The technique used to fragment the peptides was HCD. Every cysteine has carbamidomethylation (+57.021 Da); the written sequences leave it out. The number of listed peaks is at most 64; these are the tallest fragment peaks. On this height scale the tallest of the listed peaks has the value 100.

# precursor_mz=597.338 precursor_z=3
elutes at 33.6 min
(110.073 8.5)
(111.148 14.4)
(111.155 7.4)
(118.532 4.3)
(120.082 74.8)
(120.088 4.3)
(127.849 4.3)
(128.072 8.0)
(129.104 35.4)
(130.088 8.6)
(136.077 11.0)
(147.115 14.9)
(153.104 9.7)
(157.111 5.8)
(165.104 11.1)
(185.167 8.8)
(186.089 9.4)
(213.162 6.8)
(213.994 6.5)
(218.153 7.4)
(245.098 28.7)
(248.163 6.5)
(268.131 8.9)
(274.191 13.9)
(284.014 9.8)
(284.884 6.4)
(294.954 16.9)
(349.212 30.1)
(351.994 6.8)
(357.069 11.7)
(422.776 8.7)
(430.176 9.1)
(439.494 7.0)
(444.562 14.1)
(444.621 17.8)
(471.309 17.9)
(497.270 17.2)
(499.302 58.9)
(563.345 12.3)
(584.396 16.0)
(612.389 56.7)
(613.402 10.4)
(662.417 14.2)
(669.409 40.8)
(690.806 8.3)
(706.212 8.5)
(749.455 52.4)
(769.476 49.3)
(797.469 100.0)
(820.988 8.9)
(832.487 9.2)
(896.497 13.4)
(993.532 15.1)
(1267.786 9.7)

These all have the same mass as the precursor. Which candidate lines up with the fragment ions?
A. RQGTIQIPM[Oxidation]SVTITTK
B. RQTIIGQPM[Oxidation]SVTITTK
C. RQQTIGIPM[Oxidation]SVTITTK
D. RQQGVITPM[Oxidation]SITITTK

Candidate B. Matched b and y ions by option: 9 for A, 12 for B, 9 for C and 4 for D.

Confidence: high
Peak assignments: 129.10 y1-H2O; 130.09 y1-NH3; 147.12 y1; 186.09 int(GQ); 245.10 int(PM[Oxidation]); 248.16 y2; 349.21 y3; 471.31 a4; 497.27 y9++; 499.30 b4; 563.35 y5; 584.40 a5; 612.39 b5; 662.42 y6; 669.41 b6; 749.46 y7; 769.48 a7; 797.47 b7; 832.49 y8-CH4SO; 896.50 y8; 993.53 y9